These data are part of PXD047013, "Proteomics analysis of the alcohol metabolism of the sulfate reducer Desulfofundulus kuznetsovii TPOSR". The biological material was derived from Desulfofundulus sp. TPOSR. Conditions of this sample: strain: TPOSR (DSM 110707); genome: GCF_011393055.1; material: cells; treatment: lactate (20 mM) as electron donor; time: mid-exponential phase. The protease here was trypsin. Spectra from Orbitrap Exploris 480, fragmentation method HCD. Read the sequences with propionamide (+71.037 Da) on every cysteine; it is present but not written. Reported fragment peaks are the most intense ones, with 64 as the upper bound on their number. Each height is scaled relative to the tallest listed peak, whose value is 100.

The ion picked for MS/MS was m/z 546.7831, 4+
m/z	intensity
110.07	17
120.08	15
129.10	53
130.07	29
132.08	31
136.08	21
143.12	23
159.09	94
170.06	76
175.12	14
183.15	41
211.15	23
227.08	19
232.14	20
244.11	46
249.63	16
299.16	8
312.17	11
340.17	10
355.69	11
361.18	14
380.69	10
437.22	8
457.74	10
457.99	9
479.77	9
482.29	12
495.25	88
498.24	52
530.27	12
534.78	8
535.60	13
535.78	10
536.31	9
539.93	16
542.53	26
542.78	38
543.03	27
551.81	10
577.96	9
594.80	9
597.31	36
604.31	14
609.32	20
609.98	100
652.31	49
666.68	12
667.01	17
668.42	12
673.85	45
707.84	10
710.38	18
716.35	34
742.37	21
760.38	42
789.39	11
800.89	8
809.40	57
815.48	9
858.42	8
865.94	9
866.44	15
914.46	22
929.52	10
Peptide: WGLPIWKDENGKYVHEGR
Match confidence: 99%
Mods: none; Formula: C101H146N28O27; Calculated mass: 2183.0912 Da; Precursor error: +5.5 ppm
Matched peaks:
175.12  y1+
232.14  y2+
361.18  y3+
498.24  y4+
249.63  y4++
597.31  y5+
299.16  y5++
760.38  y6+
380.69  y6++
530.27  y9++
594.80  y10++
652.31  y11++
716.35  y12++
809.40  y13++
539.93  y13+++
865.94  y14++
914.46  y15++
609.98  y15+++
457.74  y15++++
666.68  y17+++
244.11  b2+
742.37  y6-H2O+
707.84  y12-NH3++
800.89  y13-NH3++
542.53  prec-NH3++++
183.15  LP-CO internal
211.15  LP internal
110.07  Imm-H
136.08  Imm-Y
159.09  Imm-W
457.99  y15++++ iso1
542.78  prec-NH3++++ iso1
543.03  prec-NH3++++ iso2
866.44  y14++ iso1
Likely co-fragmented peptide: VRVLAEFNPMLGHR (3+), giving y4+ 482.29, y6+ 710.38, b7+ 815.48, b8+ 929.52